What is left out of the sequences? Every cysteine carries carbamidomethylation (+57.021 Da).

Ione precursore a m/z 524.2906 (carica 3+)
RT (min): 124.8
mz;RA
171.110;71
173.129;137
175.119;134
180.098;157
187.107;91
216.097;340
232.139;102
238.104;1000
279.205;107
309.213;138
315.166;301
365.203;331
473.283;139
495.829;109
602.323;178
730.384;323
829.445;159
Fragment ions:
  175.119 y1
  187.107 VS internal
  216.097 b2
  232.139 y2
  315.166 b3
  473.283 y4
  602.323 y5
  730.384 y6
  829.445 y7
Candidates:
  TNVVSQIVQELQGR (very strong)
Molecular formula: C66H115N21O23; Cleavages seen: 8 of 13; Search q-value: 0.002; Residues whose order the peaks leave open: T1-N2, V4-I7, L11-Q12

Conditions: Proteins were digested with trypsin. Recorded on Q Exactive.